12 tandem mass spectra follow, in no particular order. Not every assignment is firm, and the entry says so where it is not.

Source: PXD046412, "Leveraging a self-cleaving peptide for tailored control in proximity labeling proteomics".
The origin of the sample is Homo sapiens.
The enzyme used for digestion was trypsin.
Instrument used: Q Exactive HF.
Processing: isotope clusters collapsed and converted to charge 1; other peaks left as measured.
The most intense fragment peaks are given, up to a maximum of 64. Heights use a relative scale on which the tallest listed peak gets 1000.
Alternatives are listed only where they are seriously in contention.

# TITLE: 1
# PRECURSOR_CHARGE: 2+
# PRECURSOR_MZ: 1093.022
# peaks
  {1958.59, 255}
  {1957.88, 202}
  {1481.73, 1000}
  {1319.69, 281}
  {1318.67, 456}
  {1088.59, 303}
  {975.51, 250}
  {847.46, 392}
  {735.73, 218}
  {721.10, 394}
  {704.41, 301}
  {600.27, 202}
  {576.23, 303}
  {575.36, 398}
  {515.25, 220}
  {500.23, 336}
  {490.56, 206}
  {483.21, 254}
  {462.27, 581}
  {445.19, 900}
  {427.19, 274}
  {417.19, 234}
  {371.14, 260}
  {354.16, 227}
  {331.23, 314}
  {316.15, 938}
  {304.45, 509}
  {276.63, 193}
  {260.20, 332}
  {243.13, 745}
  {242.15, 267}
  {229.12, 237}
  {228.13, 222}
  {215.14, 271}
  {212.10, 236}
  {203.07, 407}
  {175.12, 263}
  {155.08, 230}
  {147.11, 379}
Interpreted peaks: 147.11 [y(1)] | 203.07 [b(2)] | 215.14 [internal-TL] | 229.12 [internal-DL] | 242.15 [internal-LQ] | 243.13 [internal-LE] | 260.20 [y(2)] | 316.15 [b(3)] | 331.23 [y(3)] | 417.19 [a(4)] | 427.19 [b(4)-H2O] | 445.19 [b(4)] | 462.27 [y(4)] | 575.36 [y(5)] | 576.23 [b(5)] | 704.41 [y(6)] | 847.46 [y(7)] | 975.51 [y(8)] | 1088.59 [y(9)] | 1318.67 [y(11)] | 1481.73 [y(12)]
Rank 1: SDLEMQYETLQE[Methyl]ELMALK
Reliability: probable
Other contenders: SDLEMQYETLQEE[Methyl]LMALK (unlikely)
Molecular formula: C94H153N21O34S2
Matched intensity: 66%
Protein's organism: Homo sapiens

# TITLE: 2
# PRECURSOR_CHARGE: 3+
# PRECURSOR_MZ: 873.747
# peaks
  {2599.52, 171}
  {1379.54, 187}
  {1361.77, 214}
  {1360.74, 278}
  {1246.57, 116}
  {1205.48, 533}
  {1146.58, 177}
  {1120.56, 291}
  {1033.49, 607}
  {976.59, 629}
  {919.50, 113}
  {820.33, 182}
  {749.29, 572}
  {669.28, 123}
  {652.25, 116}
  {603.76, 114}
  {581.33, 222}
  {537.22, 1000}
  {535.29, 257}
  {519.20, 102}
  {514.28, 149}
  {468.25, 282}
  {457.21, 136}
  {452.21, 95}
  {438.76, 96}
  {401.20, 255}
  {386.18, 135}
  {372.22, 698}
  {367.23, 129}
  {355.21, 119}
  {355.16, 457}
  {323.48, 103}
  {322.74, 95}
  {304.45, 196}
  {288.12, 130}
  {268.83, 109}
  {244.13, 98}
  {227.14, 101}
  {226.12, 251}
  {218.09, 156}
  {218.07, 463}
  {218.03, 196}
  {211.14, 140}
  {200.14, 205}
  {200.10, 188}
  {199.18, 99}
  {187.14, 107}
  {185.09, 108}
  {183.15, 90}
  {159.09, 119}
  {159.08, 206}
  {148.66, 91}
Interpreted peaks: 159.08 [b(2)] | 200.14 [y(2)-H2O] | 355.16 [internal-PEQ] | 468.25 [internal-IPEQ] | 519.20 [y(4)-H2O] | 537.22 [y(4)] | 581.33 [internal-PEQII] | 652.25 [y(5)] | 749.29 [y(6)] | 820.33 [y(7)] | 1205.48 [y(11)] | 1379.54 [y(13)]
Rank 1: SAIPEQIISSTLSSPSSNAPDPC[Cysteinyl]AK
Reliability: possible

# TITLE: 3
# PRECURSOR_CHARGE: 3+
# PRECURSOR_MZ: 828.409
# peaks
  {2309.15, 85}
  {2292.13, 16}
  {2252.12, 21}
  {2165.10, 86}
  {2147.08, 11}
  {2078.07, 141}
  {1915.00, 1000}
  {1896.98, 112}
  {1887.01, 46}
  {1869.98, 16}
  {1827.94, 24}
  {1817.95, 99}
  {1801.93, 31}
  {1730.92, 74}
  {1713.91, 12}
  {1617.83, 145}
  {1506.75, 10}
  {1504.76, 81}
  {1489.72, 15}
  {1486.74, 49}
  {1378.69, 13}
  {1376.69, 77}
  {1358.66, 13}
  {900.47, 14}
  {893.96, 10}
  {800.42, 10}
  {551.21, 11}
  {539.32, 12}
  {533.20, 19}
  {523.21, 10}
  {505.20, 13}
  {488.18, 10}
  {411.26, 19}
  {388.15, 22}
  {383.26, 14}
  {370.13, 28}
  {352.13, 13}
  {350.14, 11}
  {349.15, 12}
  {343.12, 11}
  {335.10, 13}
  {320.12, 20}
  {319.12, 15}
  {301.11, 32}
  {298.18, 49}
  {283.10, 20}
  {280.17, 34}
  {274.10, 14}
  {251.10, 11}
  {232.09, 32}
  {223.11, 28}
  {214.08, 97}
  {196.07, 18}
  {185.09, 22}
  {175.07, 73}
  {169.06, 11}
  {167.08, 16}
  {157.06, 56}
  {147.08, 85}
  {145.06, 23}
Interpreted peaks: -
Rank 1: no reliable match

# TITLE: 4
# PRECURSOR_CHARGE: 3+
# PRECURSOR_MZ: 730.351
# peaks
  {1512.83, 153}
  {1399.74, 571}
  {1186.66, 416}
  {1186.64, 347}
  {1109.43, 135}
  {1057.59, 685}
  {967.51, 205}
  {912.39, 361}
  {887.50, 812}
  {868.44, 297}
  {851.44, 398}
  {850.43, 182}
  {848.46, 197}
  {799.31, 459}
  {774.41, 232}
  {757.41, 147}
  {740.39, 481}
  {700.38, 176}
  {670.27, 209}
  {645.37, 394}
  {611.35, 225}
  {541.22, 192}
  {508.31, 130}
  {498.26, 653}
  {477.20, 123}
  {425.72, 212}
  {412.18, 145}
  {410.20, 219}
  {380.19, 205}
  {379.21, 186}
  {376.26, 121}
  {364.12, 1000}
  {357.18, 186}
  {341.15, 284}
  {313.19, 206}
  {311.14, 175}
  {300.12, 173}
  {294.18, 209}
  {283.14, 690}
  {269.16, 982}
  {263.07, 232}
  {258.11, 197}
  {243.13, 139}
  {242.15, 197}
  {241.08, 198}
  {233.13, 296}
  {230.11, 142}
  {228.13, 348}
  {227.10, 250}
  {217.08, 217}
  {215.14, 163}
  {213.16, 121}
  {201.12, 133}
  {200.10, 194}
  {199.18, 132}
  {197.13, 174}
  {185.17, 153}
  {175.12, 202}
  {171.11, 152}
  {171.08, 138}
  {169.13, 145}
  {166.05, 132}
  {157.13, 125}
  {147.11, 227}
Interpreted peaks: 269.16 [y(2)] | 283.14 [a(2)] | 311.14 [b(2)] | 341.15 [internal-PEN] | 357.18 [internal-VQE] | 379.21 [y(3)-H2O] | 380.19 [a(3)] | 412.18 [internal-PENA] | 425.72 [y(7)-H2O++] | 498.26 [y(4)] | 541.22 [internal-PENAE] | 611.35 [y(5)] | 740.39 [y(6)] | 850.43 [y(7)-H2O] | 868.44 [y(7)] | 967.51 [y(8)] | 1109.43 [b(9)]
Rank 1: FYPENAEEELVQEITQHL
Reliability: probable
Molecular formula: C98H145N23O34
Matched intensity: 31%
Protein's organism: Homo sapiens
Cleavage: one end was not made by the enzyme

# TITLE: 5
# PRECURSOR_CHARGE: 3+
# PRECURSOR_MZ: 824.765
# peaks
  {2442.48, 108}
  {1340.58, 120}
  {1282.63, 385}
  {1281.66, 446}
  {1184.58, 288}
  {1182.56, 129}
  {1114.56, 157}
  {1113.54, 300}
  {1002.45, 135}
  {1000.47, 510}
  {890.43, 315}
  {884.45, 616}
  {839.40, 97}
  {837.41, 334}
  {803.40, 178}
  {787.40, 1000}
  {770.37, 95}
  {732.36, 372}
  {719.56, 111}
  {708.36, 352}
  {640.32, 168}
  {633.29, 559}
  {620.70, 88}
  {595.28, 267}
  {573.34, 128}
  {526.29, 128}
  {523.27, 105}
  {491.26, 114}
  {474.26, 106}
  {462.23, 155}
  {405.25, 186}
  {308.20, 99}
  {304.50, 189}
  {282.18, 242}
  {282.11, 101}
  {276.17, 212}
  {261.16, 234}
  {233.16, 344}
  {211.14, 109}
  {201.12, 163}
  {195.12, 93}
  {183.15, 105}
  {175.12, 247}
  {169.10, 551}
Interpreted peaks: 169.10 [internal-PA] | 175.12 [y(1)] | 201.12 [internal-SL] | 211.14 [internal-PL] | 276.17 [y(2)] | 282.11 [b(3)-H2O] | 282.18 [internal-LPA] | 308.20 [internal-PPL] | 405.25 [internal-PPPL] | 526.29 [b(5)] | 573.34 [internal-PPPLPA] | 595.28 [y(4)] | 640.32 [b(6)] | 708.36 [y(5)] | 770.37 [b(7)-NH3] | 787.40 [b(7)] | 837.41 [y(6)] | 884.45 [b(8)] | 1000.47 [y(7)] | 1113.54 [y(8)] | 1184.58 [y(9)] | 1281.66 [y(10)]
Rank 1: DPSLLNFPPPLPALYELW[Trp->Kynurenin]ETR
Reliability: probable
Molecular formula: C117H174N26O33
Matched intensity: 61%
Protein's organism: Homo sapiens

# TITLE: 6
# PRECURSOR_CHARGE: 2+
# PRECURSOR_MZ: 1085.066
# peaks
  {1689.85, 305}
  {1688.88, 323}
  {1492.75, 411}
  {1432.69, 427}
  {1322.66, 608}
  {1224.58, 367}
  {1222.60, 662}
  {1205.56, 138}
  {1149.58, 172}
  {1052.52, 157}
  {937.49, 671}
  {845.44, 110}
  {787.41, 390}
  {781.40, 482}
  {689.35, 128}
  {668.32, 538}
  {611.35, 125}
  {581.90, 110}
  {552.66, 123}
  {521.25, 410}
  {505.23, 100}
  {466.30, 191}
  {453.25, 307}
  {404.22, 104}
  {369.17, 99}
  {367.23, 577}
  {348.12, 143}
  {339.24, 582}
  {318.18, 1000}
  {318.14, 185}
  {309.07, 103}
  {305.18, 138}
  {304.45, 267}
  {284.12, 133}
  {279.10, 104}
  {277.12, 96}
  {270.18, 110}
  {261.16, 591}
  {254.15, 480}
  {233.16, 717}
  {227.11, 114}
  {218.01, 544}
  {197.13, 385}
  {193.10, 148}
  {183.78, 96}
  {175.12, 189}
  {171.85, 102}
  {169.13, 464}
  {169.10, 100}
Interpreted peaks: 169.13 [internal-PV-CO] | 197.13 [internal-PV] | 233.16 [a(2)] | 254.15 [internal-PVG] | 261.16 [b(2)] | 270.18 [internal-VGI] | 305.18 [y(3)] | 318.14 [internal-GYP] | 318.18 [b(3)] | 367.23 [internal-PVGI] | 466.30 [internal-PVGIV] | 521.25 [y(5)] | 668.32 [y(6)] | 781.40 [y(7)] | 787.41 [y(16)-H2O++] | 937.49 [y(9)] | 1052.52 [y(10)] | 1205.56 [y(12)-H2O] | 1322.66 [y(13)] | 1492.75 [y(15)] | 1688.88 [y(17)]
Rank 1: IFGYPVGIVGNN[Deamidated]GVLFSESAK
Reliability: likely

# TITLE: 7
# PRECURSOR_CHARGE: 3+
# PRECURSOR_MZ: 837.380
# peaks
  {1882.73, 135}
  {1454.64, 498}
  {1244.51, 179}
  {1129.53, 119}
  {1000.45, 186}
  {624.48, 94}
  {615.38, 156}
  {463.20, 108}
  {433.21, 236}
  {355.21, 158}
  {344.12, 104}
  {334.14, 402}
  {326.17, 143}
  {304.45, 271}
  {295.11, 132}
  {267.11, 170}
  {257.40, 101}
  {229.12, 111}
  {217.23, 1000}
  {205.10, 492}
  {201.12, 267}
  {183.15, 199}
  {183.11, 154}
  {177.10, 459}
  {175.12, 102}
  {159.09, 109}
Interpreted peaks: 177.10 [a(2)] | 201.12 [internal-EV-CO] | 205.10 [b(2)] | 229.12 [internal-EV] | 267.11 [internal-YM-CO] | 295.11 [internal-YM] | 326.17 [internal-PID] | 334.14 [b(3)] | 433.21 [b(4)] | 615.38 [y(5)] | 1000.45 [y(7)] | 1244.51 [y(9)] | 1454.64 [y(11)]
Rank 1: GFEVVYMTEPIDEYC[Cysteinyl]VQQLK
Reliability: possible

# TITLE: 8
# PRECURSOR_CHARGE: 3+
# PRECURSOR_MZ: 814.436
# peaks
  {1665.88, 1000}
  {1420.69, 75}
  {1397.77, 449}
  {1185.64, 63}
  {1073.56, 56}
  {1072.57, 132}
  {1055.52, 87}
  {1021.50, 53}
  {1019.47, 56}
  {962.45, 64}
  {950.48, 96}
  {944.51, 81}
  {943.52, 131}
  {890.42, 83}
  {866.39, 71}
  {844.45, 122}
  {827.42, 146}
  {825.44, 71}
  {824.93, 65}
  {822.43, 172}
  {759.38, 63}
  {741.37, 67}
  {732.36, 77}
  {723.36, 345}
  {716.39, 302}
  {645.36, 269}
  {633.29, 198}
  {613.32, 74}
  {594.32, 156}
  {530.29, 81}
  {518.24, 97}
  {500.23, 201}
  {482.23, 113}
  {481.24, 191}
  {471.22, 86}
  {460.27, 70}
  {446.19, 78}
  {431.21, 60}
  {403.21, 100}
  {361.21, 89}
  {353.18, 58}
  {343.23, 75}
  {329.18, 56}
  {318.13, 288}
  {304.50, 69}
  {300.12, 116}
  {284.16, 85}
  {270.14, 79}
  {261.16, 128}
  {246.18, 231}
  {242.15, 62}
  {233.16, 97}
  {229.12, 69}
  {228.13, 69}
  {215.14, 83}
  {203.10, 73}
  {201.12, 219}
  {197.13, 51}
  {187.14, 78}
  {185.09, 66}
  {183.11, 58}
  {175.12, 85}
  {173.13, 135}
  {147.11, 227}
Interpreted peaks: 147.11 [y(1)] | 185.09 [b(2)-H2O] | 203.10 [b(2)] | 246.18 [y(2)] | 300.12 [b(3)-H2O] | 318.13 [b(3)] | 329.18 [internal-SIQ] | 353.18 [internal-PPSA] | 361.21 [y(3)] | 403.21 [a(4)] | 431.21 [b(4)] | 460.27 [y(4)] | 500.23 [b(5)-H2O] | 518.24 [b(5)] | 613.32 [b(6)-H2O] | 645.36 [y(6)] | 741.37 [b(7)-H2O] | 759.38 [b(7)]
Rank 1: TTDLSIQPPSADLKVQTGQVDVK as its M+1 isotope
Reliability: probable
Molecular formula: C105H178N28O38
Matched intensity: 26%
Protein's organism: Homo sapiens

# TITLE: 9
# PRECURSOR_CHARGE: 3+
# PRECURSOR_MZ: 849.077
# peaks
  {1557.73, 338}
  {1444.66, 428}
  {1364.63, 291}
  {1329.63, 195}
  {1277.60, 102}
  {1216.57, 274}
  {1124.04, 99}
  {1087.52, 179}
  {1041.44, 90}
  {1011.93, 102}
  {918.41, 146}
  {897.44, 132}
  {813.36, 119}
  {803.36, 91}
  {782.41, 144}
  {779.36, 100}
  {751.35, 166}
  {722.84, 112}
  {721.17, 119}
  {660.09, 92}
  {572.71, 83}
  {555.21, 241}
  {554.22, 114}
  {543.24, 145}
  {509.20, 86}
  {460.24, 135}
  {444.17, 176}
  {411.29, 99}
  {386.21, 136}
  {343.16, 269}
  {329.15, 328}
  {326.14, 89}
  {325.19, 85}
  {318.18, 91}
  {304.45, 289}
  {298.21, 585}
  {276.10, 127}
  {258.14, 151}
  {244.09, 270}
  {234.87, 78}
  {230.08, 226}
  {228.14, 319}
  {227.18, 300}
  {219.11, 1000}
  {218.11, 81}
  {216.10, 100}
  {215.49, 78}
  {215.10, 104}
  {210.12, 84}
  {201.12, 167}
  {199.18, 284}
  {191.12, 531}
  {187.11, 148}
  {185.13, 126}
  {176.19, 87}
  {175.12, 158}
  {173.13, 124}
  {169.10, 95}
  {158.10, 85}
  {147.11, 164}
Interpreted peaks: 147.11 [y(1)] | 191.12 [a(2)] | 219.11 [b(2)] | 258.14 [y(2)-NH3] | 318.18 [b(3)] | 329.15 [internal-DVN] | 343.16 [internal-VQD] | 386.21 [y(3)-H2O] | 444.17 [internal-DVND] | 722.84 [y(11)++] | 782.41 [y(6)] | 897.44 [y(7)] | 1087.52 [y(8)] | 1216.57 [b(11)] | 1329.63 [y(10)] | 1444.66 [y(11)] | 1557.73 [y(12)]
Rank 1: FAVQDVNDVLDLEW[Trp->Kynurenin]DQHLEQK
Reliability: possible

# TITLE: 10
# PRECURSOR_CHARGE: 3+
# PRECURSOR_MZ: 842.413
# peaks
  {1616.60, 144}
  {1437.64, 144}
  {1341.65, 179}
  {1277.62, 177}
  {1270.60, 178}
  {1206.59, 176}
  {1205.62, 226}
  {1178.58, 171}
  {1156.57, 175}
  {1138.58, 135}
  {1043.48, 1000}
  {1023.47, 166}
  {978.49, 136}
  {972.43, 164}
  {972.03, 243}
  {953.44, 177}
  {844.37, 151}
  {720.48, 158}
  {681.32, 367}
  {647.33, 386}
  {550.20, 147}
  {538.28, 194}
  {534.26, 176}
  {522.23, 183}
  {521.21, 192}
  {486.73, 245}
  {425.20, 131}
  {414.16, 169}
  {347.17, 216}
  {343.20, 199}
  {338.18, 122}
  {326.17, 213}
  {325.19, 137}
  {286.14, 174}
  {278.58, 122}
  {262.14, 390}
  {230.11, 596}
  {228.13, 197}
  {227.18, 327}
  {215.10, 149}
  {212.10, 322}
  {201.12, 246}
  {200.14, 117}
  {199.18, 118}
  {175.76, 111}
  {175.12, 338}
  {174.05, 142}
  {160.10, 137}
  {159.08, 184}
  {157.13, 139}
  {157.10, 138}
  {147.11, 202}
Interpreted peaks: 147.11 [y(1)] | 215.10 [b(2)] | 262.14 [y(2)] | 425.20 [b(4)-H2O] | 486.73 [b(8)++] | 534.26 [internal-YQEL] | 647.33 [y(12)-H2O++] | 681.32 [b(6)] | 844.37 [b(7)] | 972.43 [b(8)] | 1205.62 [y(21)++]
Rank 1: DVLDHTYQELFRAGGFVISDDK
Reliability: likely

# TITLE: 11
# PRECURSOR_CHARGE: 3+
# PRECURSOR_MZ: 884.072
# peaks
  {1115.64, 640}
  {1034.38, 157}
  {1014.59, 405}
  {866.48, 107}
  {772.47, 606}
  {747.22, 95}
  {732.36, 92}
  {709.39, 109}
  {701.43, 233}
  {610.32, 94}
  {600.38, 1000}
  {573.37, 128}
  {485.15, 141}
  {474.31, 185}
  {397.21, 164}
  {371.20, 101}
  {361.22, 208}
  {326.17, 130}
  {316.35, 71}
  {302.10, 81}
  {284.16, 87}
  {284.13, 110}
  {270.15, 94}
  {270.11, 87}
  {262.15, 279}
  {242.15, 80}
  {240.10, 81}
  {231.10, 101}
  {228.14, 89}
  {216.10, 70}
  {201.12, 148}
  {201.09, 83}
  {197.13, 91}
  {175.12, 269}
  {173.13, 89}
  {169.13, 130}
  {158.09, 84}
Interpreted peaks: 158.09 [y(1)-NH3] | 173.13 [internal-TV-CO] | 175.12 [y(1)] | 201.12 [internal-TV] | 228.14 [internal-QV] | 231.10 [internal-TE] | 262.15 [y(2)] | 302.10 [internal-DAD] | 361.22 [y(3)] | 474.31 [y(4)] | 485.15 [b(3)] | 573.37 [y(5)] | 701.43 [y(6)] | 747.22 [b(5)] | 772.47 [y(7)] | 1014.59 [y(9)] | 1034.38 [b(8)] | 1115.64 [y(10)]
Rank 1: C[Cysteinyl]YVDM[Oxidation]STVDADTVTELAQVIVSR
Reliability: probable
Molecular formula: C109H180N28O42S3
Matched intensity: 59%
Protein's organism: Homo sapiens

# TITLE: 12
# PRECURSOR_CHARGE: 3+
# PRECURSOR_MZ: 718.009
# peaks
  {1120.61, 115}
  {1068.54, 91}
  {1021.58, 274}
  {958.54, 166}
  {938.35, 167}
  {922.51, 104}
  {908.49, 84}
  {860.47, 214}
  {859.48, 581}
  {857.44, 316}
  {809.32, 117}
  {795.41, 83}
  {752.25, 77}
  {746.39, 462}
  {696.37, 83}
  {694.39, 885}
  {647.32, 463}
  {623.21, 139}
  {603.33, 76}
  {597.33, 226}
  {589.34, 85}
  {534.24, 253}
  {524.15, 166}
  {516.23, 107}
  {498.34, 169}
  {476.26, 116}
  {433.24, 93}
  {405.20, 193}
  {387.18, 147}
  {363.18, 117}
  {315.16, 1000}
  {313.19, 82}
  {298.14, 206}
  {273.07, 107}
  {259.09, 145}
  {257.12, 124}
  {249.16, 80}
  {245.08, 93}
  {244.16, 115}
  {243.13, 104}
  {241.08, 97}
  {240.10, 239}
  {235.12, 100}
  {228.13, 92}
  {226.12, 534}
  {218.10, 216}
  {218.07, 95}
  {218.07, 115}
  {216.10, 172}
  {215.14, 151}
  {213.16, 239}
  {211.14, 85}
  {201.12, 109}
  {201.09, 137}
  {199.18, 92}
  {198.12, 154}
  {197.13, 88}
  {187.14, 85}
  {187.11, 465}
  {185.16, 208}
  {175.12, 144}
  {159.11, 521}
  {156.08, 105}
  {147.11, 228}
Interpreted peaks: 147.11 [y(1)] | 159.11 [a(2)] | 187.11 [b(2)] | 315.16 [y(5)-H2O++] | 387.18 [y(3)-H2O] | 405.20 [y(3)] | 516.23 [y(4)-H2O] | 524.15 [internal-VC[Cysteinyl]SD] | 534.24 [y(4)] | 647.32 [y(5)] | 746.39 [y(6)] | 809.32 [b(7)] | 859.48 [y(7)] | 938.35 [b(8)] | 958.54 [y(8)]
Rank 1: SVVC[Cysteinyl]SDVEQQVIVIEEEK
Reliability: probable
Molecular formula: C89H150N22O35S2
Matched intensity: 40%
Protein's organism: Homo sapiens